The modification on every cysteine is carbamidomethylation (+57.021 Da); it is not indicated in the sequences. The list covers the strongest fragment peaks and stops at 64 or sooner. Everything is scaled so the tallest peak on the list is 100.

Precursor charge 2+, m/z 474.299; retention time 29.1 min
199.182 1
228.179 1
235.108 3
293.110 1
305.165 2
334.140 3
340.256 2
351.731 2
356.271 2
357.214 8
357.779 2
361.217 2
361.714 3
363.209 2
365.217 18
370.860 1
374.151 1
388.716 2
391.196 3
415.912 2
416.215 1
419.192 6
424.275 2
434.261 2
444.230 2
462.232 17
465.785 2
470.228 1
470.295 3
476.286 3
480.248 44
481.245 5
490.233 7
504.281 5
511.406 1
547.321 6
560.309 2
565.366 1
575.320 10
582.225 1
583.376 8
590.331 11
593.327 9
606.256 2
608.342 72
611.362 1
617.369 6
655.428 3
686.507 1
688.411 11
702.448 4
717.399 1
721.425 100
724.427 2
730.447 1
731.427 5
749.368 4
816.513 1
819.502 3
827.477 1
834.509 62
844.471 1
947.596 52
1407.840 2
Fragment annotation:
365.217,y3 +FAK
480.248,y4 +D
608.342,y5 +K
721.425,y6 +I
361.217,y6^2
834.509,y7 +L
340.256,b3 +LLI
583.376,b5 +KD
730.447,b6 +F
462.232,y4-18
590.331,y5-18
816.513,y7-18
565.366,b5-18
357.214,b6-17^2
199.182,a2
465.785,precursor-17^2
947.596,precursor
334.140,int(DFA)
391.196,int(KDF)
470.295,int(LIKD)
504.281,int(IKDF)
Proposed peptide: LLIKDFAK
Estimated confidence: 0.99
Could also be: none close
Calculated monoisotopic mass: 946.5852 Da | Share of listed intensity explained: 77% | Neutral mass: 946.583 Da | Stretches of unproven order: A7-K8

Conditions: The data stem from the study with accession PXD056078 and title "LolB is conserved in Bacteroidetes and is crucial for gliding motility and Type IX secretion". The material is from Flavobacterium johnsoniae. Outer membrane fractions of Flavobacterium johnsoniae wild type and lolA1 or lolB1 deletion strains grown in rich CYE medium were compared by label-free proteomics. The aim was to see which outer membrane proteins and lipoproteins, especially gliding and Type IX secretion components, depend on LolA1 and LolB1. Digestion protease: trypsin. The measurements were made on timsTOF Pro.